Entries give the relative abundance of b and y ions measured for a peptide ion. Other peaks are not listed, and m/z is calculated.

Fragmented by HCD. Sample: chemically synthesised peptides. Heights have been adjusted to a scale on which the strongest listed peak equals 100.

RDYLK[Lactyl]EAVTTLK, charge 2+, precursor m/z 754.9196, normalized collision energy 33
147.113 69 y1
260.197 57 y2
272.135 12 b2
361.245 35 y3
435.199 5 b3
439.224 35 b6++
462.292 39 y4
474.743 61 b7++
524.277 19 b8++
548.283 21 b4
561.361 8 y5
574.801 20 b9++
632.398 7 y6
748.399 33 b5
761.440 6 y7
877.441 64 b6
948.479 100 b7
961.556 4 y8
1047.547 73 b8
1148.595 39 b9
1237.704 6 y10
1249.642 65 b10
1352.731 4 y11
1362.726 36 b11

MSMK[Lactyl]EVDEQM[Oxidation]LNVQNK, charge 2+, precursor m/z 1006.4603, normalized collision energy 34
147.113 63 y1
219.080 51 b2
261.156 100 y2
389.214 72 y3
488.283 96 y4
550.236 47 b4
560.277 12 y9++
602.326 99 y5
667.324 30 y11++
679.279 27 b5
715.410 56 y6
778.347 19 b6
862.445 37 y7
990.504 21 y8
1119.546 33 y9
1234.573 59 y10
1333.642 52 y11
1462.684 38 y12

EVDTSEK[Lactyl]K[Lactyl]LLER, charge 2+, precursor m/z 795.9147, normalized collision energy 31
175.119 68 y1
229.118 28 b2
304.162 68 y2
344.145 11 b3
417.246 75 y3
445.193 8 b4
465.785 11 y6++
530.330 89 y4
531.253 1 b8++
532.225 3 b5
573.822 4 y8++
624.346 4 y9++
661.268 2 b6
681.859 2 y10++
708.859 1 b11++
730.446 74 y5
731.393 3 y11++
861.384 3 b7
930.562 88 y6
1059.604 54 y7
1146.636 100 y8
1174.584 1 b9
1247.684 35 y9
1362.711 61 y10
1461.780 1 y11

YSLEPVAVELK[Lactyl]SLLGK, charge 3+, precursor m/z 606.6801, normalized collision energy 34
147.113 17 y1
204.134 95 y2
251.103 20 b2
317.218 60 y3
359.229 10 y6++
364.187 7 b3
415.771 12 y7++
430.302 27 y4
480.292 3 y8++
493.229 36 b4
517.334 100 y5
565.345 2 y10++
590.282 19 b5
689.350 23 b6
717.451 94 y6
760.388 55 b7
830.535 70 y7
859.456 16 b8
959.577 84 y8
988.499 12 b9
1058.646 22 y9
1101.583 8 b10
1129.683 26 y10
1228.751 4 y11
1325.804 4 y12

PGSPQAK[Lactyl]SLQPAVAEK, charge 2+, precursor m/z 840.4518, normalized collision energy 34
147.113 32 y1
155.081 11 b2
242.114 13 b3
276.155 16 y2
339.166 6 b4
347.193 54 y3
446.261 19 y4
467.225 20 b5
517.298 6 y5
538.262 21 b6
582.306 5 b11++
614.351 100 y6
719.899 36 y13++
738.378 24 b7
742.409 9 y7
855.493 10 y8
938.494 10 b9
942.525 41 y9
1066.553 26 b10
1142.642 27 y10
1213.679 29 y11
1234.643 5 b12
1333.711 5 b13
1438.790 6 y13

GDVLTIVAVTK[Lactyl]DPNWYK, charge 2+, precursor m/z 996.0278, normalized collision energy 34
147.113 11 y1
272.124 23 b3
310.176 9 y2
385.208 11 b4
486.256 14 b5
496.255 12 y3
599.340 5 b6
610.298 6 y4
698.408 2 b7
707.351 100 y5
769.445 2 b8
822.378 13 y6
1022.494 8 y7
1123.542 23 y8
1222.610 15 y9
1293.647 21 y10
1392.716 18 y11
1505.800 2 y12
1606.848 3 y13

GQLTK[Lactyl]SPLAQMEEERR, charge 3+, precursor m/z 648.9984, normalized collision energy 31
166.114 4 y2++
175.119 43 y1
186.087 100 b2
295.156 3 y4++
299.171 19 b3
331.220 12 y2
400.219 7 b4
524.746 2 y8++
589.305 2 y4
629.814 31 y10++
673.330 61 y11++
687.367 1 b6
718.348 2 y5
773.388 49 y12++
784.420 1 b7
823.912 80 y13++
849.388 1 y6
880.454 87 y14++
944.483 1 y15++
977.447 1 y7
1096.600 1 b10
1258.621 1 y10

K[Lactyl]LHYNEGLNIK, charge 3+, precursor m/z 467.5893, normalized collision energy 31
147.113 100 y1
187.624 1 y3++
226.137 10 b3++
244.166 4 y4++
260.197 25 y2
272.676 2 y5++
307.668 5 b4++
314.207 10 b2
364.690 32 b5++
394.219 2 y7++
429.211 10 b6++
451.266 86 b3
457.722 10 b7++
475.751 2 y8++
487.324 33 y4
514.264 3 b8++
544.280 19 y9++
544.345 81 y5
571.285 3 b9++
600.822 4 y10++
614.330 15 b4
627.828 2 b10++
673.388 27 y6
728.373 31 b5
787.431 17 y7
857.415 9 b6
914.437 9 b7
950.494 10 y8
1027.521 4 b8
1141.564 4 b9

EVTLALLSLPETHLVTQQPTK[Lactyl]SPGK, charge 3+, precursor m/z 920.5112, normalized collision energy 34
147.113 67 y1
204.134 44 y2
229.118 100 b2
301.187 94 y3
330.166 46 b3
388.219 52 y4
443.250 46 b4
786.436 50 y7
1143.600 52 y10

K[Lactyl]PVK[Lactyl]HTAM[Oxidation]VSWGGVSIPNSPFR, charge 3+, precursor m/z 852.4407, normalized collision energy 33
175.119 28 y1
298.176 5 b2
359.188 11 y6++
397.245 10 b3
418.237 4 b6++
419.240 8 y3
453.756 6 b7++
506.272 6 y4
527.273 42 b8++
576.808 8 b9++
620.315 15 y5
620.324 15 b10++
717.368 100 y6
734.420 8 b5
770.385 3 b13++
830.452 11 y7
835.467 7 b6
906.504 8 b7
917.484 76 y8
1016.552 9 y9
1053.540 9 b8
1073.574 36 y10
1130.595 71 y11
1152.608 14 b9
1239.640 14 b10
1316.675 22 y12
1403.707 12 y13

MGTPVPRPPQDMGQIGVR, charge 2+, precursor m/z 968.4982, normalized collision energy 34
175.119 48 y1
189.069 6 b2
290.117 11 b3
331.209 5 y3
387.170 5 b4
444.293 7 y4
486.238 6 b5
599.306 24 y11++
629.373 5 y6
725.883 7 y13++
739.392 20 b7
760.413 100 y7
823.943 11 y15++
875.440 3 y8
1100.552 6 y10
1176.583 77 b11
1197.604 57 y11
1364.645 5 b13
1492.703 7 b14
1605.788 4 b15
1662.809 5 b16
1761.877 6 b17